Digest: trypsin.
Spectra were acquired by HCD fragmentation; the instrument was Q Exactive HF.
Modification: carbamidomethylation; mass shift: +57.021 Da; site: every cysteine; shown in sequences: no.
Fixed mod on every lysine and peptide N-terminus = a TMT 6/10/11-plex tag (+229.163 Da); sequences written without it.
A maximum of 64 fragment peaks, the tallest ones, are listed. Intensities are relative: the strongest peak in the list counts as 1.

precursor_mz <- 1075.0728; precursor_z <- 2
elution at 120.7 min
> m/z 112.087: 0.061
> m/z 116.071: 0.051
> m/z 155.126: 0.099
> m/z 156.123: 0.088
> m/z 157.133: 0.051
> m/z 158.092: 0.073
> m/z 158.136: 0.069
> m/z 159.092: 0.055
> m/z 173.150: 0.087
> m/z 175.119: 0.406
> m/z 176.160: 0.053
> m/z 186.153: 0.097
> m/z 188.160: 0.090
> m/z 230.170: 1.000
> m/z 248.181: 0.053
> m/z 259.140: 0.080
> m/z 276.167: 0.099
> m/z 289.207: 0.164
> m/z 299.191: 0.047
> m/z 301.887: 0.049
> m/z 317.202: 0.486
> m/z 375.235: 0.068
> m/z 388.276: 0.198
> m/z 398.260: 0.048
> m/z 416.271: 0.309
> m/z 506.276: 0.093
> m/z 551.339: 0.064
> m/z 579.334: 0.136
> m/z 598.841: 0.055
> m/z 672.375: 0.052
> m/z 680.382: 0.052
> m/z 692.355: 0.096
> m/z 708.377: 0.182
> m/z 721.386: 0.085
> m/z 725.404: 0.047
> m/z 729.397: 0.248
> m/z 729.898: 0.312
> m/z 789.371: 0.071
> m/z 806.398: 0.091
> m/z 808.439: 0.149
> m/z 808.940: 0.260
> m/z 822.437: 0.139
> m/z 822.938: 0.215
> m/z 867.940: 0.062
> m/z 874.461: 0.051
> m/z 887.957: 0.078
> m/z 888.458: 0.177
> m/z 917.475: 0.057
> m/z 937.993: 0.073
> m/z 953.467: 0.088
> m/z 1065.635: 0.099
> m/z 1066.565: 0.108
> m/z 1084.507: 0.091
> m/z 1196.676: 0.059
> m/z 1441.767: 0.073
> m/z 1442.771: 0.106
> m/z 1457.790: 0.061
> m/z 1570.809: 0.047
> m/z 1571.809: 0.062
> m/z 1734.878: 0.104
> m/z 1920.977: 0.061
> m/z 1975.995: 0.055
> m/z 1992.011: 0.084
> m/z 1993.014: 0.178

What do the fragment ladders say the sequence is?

Precursor m/z = 1075.0728, charge = 2+, neutral mass = 2148.131 Da.

In the y series, reading runs from the C-terminus and begins at water plus a proton (19.018):
y1 175.119: +156.101 = R
y2 276.167: +101.048 = T
y3 375.235: +99.068 = V
y4 506.276: +131.041 = M
y5 692.355: +186.079 = W
y6 806.398: +114.043 = N
y7 953.467: +147.069 = F
y8 1084.507: +131.040 = M
y9 1441.767: +357.260 = K(+229.16)
y10 1570.809: +129.042 = E
Gap from the last y ion to MH+: 578.33 = an unassigned stretch

b-ion series, N-terminus onward, starting at 1.007 (a proton):
b1 317.202: +316.195 = S with the terminal +229.16
b2 416.271: +99.069 = V
b3 579.334: +163.063 = Y
b4 708.377: +129.043 = E
b5 1065.635: +357.258 = K(+229.16)
b6 1196.676: +131.041 = M
b8 1457.790: +261.114 = tentatively F + N, order unknown

The peptide SVYEKMFNWMVTR is the match, with a theoretical mass of 2148.127 Da.

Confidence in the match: 99%
Explained peaks: {"112.09": "imm R-NH3", "158.09": "y1-NH3+", "159.09": "imm W", "175.12": "y1+", "230.17": "cleaved tag", "259.14": "y2-NH3+", "276.17": "y2+", "289.21": "a1+", "317.20": "b1+", "375.24": "y3+", "388.28": "a2+", "398.26": "b2-H2O+", "416.27": "b2+", "506.28": "y4+", "551.34": "a3+", "579.33": "b3+", "598.84": "b6++", "672.38": "b7++", "680.38": "a4+", "692.36": "y5+", "708.38": "b4+", "721.39": "y9++", "729.40": "b8++", "729.90": "b8++ isotope", "789.37": "y6-NH3+", "806.40": "y6+", "822.44": "b9++", "822.94": "b9++ isotope", "887.96": "b10++", "953.47": "y7+", "1065.64": "b5+", "1066.57": "parent-NH3++", "1084.51": "y8+", "1196.68": "b6+", "1441.77": "y9+", "1442.77": "y9+ isotope", "1457.79": "b8+", "1570.81": "y10+", "1571.81": "y10+ isotope"}